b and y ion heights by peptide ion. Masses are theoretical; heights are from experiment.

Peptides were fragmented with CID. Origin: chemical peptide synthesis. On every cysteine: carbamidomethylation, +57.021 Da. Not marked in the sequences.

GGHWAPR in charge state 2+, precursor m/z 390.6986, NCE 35
115.05  1 "b(2)" | 175.12  6 "y(1)" | 252.11  21 "b(3)"
265.15  1 "y(4)++" | 272.17  12 "y(2)" | 303.64  1 "b(6)++"
333.68  100 "y(5)++" | 343.21  27 "y(3)" | 362.19  20 "y(6)++"
438.19  9 "b(4)" | 509.23  7 "b(5)" | 529.29  64 "y(4)"
606.28  2 "b(6)" | 666.35  2 "y(5)" | 723.37  1 "y(6)"

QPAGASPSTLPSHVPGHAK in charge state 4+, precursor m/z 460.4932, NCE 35
138.08  1 "y(4)+++" | 147.11  2 "y(1)" | 170.43  1 "y(5)+++"
178.11  1 "y(3)++" | 203.46  2 "y(6)+++" | 218.15  1 "y(2)"
226.12  1 "b(2)" | 249.14  1 "y(7)+++" | 255.15  2 "y(5)++"
278.15  1 "y(8)+++" | 297.16  1 "b(3)" | 310.50  6 "y(9)+++"
354.18  1 "b(4)" | 355.21  3 "y(3)" | 373.21  6 "y(7)++"
381.88  8 "y(11)+++" | 412.23  3 "y(4)" | 416.72  5 "y(8)++"
425.21  6 "b(5)" | 443.24  100 "y(13)+++" | 465.25  24 "y(9)++"
472.25  42 "y(14)+++" | 495.93  5 "y(15)+++" | 509.28  35 "y(5)"
512.25  20 "b(6)" | 514.94  5 "y(16)+++" | 521.79  16 "y(10)++"
538.62  18 "y(17)+++" | 564.95  3 "b(18)+++" | 572.32  30 "y(11)++"
608.35  40 "y(6)" | 609.30  7 "b(7)" | 615.83  23 "y(12)++"
616.31  23 "b(13)++" | 664.36  18 "y(13)++" | 696.33  3 "b(8)"
714.37  1 "b(15)++" | 743.39  1 "y(15)++" | 745.41  2 "y(7)"
771.90  1 "y(16)++" | 797.38  7 "b(9)" | 807.42  1 "y(17)++"
811.41  1 "b(17)++" | 832.44  1 "y(8)" | 910.46  1 "b(10)"
929.50  1 "y(9)" | 1007.52  1 "b(11)"

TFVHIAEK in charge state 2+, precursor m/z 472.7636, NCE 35
147.11  3 "y(1)" | 230.64  1 "y(4)++" | 243.13  1 "b(4)++"
249.12  38 "b(2)" | 276.16  2 "y(2)" | 299.17  4 "y(5)++"
335.19  1 "b(6)++" | 347.19  9 "y(3)" | 348.71  27 "y(6)++"
399.71  1 "b(7)++" | 422.24  16 "y(7)++" | 460.28  14 "y(4)"
485.25  5 "b(4)" | 597.34  54 "y(5)" | 598.33  22 "b(5)"
669.37  5 "b(6)" | 696.40  100 "y(6)" | 798.41  13 "b(7)"
843.47  2 "y(7)"

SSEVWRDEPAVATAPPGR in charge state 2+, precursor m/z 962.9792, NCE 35
304.11  2 "b(3)" | 329.19  3 "y(3)" | 403.18  2 "b(4)"
426.25  30 "y(4)" | 468.77  1 "y(10)++" | 497.28  9 "y(5)"
533.29  1 "y(11)++" | 579.26  1 "b(10)++" | 589.26  2 "b(5)"
598.33  6 "y(6)" | 628.80  1 "b(11)++" | 664.32  1 "b(12)++"
668.85  3 "y(13)++" | 669.37  21 "y(7)" | 745.36  14 "b(6)"
750.36  1 "b(14)++" | 761.89  3 "y(14)++" | 768.44  7 "y(8)"
811.43  71 "y(15)++" | 839.47  3 "y(9)" | 847.41  1 "b(16)++"
860.39  90 "b(7)" | 919.46  11 "y(17)++" | 936.53  100 "y(10)"
989.43  48 "b(8)" | 1065.57  65 "y(11)" | 1157.52  6 "b(10)"
1180.60  23 "y(12)" | 1256.59  9 "b(11)" | 1327.63  6 "b(12)"
1336.70  1 "y(13)" | 1428.68  8 "b(13)" | 1499.71  32 "b(14)"
1596.77  1 "b(15)" | 1621.84  1 "y(15)" | 1693.82  1 "b(16)"
1750.84  2 "b(17)" | 1750.89  2 "y(16)"

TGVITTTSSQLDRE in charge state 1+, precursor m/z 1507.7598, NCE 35
472.28  1 "b(5)" | 532.27  5 "y(4)" | 573.32  3 "b(6)"
660.33  8 "y(5)" | 747.36  12 "y(6)" | 761.40  3 "b(8)"
834.40  22 "y(7)" | 935.44  19 "y(8)" | 976.49  8 "b(10)"
1036.49  15 "y(9)" | 1089.58  5 "b(11)" | 1137.54  15 "y(10)"
1204.61  14 "b(12)" | 1250.62  11 "y(11)" | 1349.69  17 "y(12)"
1360.71  100 "b(13)" | 1406.71  16 "y(13)"

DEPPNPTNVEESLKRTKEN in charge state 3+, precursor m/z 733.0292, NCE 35
245.08  6 "b(2)" | 246.13  1 "y(4)++" | 262.10  2 "y(2)"
324.18  2 "y(5)++" | 342.13  4 "b(3)" | 388.22  1 "y(6)++"
390.20  1 "y(3)" | 439.18  1 "b(4)" | 488.28  3 "y(8)++"
491.25  1 "y(4)" | 553.23  5 "b(5)" | 617.33  4 "y(10)++"
647.35  2 "y(5)" | 723.88  23 "y(12)++" | 751.33  1 "b(7)"
774.40  2 "y(13)++" | 775.44  2 "y(6)" | 822.93  24 "y(14)++"
853.92  1 "b(15)++" | 865.37  1 "b(8)" | 879.95  6 "y(15)++"
888.53  1 "y(7)" | 904.44  2 "b(16)++" | 928.48  86 "y(16)++"
964.44  1 "b(9)" | 968.49  4 "b(17)++" | 975.56  2 "y(8)"
977.01  100 "y(17)++" | 1033.01  2 "b(18)++" | 1041.53  1 "y(18)++"
1093.48  1 "b(10)" | 1222.52  1 "b(11)" | 1233.64  1 "y(10)"
1332.71  1 "y(11)" | 1422.64  1 "b(13)"

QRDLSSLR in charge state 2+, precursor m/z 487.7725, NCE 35
175.12  45 "y(1)" | 231.64  1 "y(4)++" | 257.14  1 "b(4)++"
285.17  18 "b(2)" | 288.18  11 "y(5)++" | 288.20  11 "y(2)"
344.17  1 "b(6)++" | 375.24  21 "y(3)" | 400.19  62 "b(3)"
423.74  14 "y(7)++" | 462.27  64 "y(4)" | 513.28  7 "b(4)"
575.35  100 "y(5)" | 600.31  11 "b(5)" | 687.34  22 "b(6)"
690.38  82 "y(6)" | 800.43  42 "b(7)" | 846.48  1 "y(7)"

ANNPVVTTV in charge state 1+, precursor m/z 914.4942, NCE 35
300.13  2 "b(3)" | 320.18  1 "y(3)" | 397.18  6 "b(4)"
419.25  1 "y(4)" | 496.25  23 "b(5)" | 518.32  1 "y(5)"
595.32  100 "b(6)" | 615.37  60 "y(6)" | 696.37  78 "b(7)"
729.41  15 "y(7)" | 797.42  86 "b(8)" | 843.46  3 "y(8)"

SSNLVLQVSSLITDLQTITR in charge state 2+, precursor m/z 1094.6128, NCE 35
389.25  15 "y(3)" | 402.20  6 "b(4)" | 490.30  25 "y(4)"
501.27  11 "b(5)" | 587.35  9 "y(10)++" | 614.35  7 "b(6)"
618.36  19 "y(5)" | 674.38  8 "y(12)++" | 731.44  37 "y(6)"
742.41  18 "b(7)" | 787.94  11 "y(14)++" | 841.48  27 "b(8)"
844.48  9 "y(15)++" | 846.47  56 "y(7)" | 894.02  17 "y(16)++"
928.51  27 "b(9)" | 947.52  100 "y(8)" | 950.56  28 "y(17)++"
1007.58  33 "y(18)++" | 1015.54  33 "b(10)" | 1060.60  91 "y(9)"
1128.63  12 "b(11)" | 1173.68  38 "y(10)" | 1241.71  36 "b(12)"
1260.72  32 "y(11)" | 1342.76  17 "b(13)" | 1347.75  94 "y(12)"
1446.82  44 "y(13)" | 1457.78  10 "b(14)" | 1570.87  19 "b(15)"
1574.87  19 "y(14)" | 1687.96  30 "y(15)" | 1698.93  17 "b(16)"
1787.03  4 "y(16)" | 1799.97  6 "b(17)" | 1900.11  3 "y(17)"
1913.06  9 "b(18)"

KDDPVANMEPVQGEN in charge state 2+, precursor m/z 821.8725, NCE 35
244.13  1 "b(2)" | 262.10  1 "y(2)" | 319.12  3 "y(3)"
359.16  5 "b(3)" | 436.20  1 "b(8)++" | 447.18  12 "y(4)"
456.21  1 "b(4)" | 546.25  1 "y(5)" | 549.25  1 "b(10)++"
555.28  20 "b(5)" | 598.78  2 "b(11)++" | 626.31  35 "b(6)"
643.30  82 "y(6)" | 662.81  5 "b(12)++" | 691.32  4 "b(13)++"
740.36  8 "b(7)" | 755.85  53 "b(14)++" | 772.35  20 "y(7)"
871.40  22 "b(8)" | 903.39  8 "y(8)" | 1000.44  100 "b(9)"
1017.43  18 "y(9)" | 1088.47  22 "y(10)" | 1097.49  2 "b(10)"
1187.54  1 "y(11)" | 1196.56  28 "b(11)" | 1284.59  7 "y(12)"
1324.62  25 "b(12)" | 1381.64  6 "b(13)" | 1399.62  3 "y(13)"
1510.68  1 "b(14)" | 1514.64  1 "y(14)"

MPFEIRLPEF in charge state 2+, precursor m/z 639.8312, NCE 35
229.10  7 "b(2)" | 295.13  3 "y(2)" | 331.19  2 "y(5)++"
376.17  16 "b(3)" | 387.70  1 "b(6)++" | 387.73  1 "y(6)++"
392.18  28 "y(3)" | 452.25  1 "y(7)++" | 505.21  31 "b(4)"
505.27  31 "y(4)" | 525.78  18 "y(8)++" | 557.29  100 "b(9)++"
574.31  59 "y(9)++" | 618.30  49 "b(5)" | 661.37  18 "y(5)"
774.40  39 "b(6)" | 774.45  39 "y(6)" | 887.48  39 "b(7)"
903.49  20 "y(7)" | 984.53  2 "b(8)" | 1050.56  25 "y(8)"
1113.58  11 "b(9)" | 1147.61  10 "y(9)"

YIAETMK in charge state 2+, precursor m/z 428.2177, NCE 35
147.11  1 "y(1)" | 277.15  31 "b(2)" | 278.15  2 "y(2)"
290.14  1 "y(5)++" | 346.69  1 "y(6)++" | 348.19  1 "b(3)"
379.20  1 "y(3)" | 477.23  1 "b(4)" | 508.24  2 "y(4)"
578.28  1 "b(5)" | 579.28  100 "y(5)" | 692.36  3 "y(6)"
709.32  1 "b(6)"

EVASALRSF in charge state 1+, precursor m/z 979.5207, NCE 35
300.16  2 "b(3)" | 387.19  2 "b(4)" | 409.22  5 "y(3)"
458.22  4 "b(5)" | 522.30  7 "y(4)" | 571.31  9 "b(6)"
593.34  7 "y(5)" | 680.37  8 "y(6)" | 727.41  71 "b(7)"
751.41  9 "y(7)" | 814.44  44 "b(8)" | 850.48  100 "y(8)"

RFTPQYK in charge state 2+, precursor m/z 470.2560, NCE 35
147.11  8 "y(1)" | 251.64  1 "b(4)++" | 268.15  1 "y(4)++"
304.18  3 "b(2)" | 310.18  37 "y(2)" | 315.67  3 "b(5)++"
392.21  1 "y(6)++" | 397.20  2 "b(6)++" | 405.22  28 "b(3)"
438.23  9 "y(3)" | 502.28  1 "b(4)" | 535.29  16 "y(4)"
630.34  100 "b(5)" | 636.34  3 "y(5)" | 783.40  7 "y(6)"
793.40  50 "b(6)"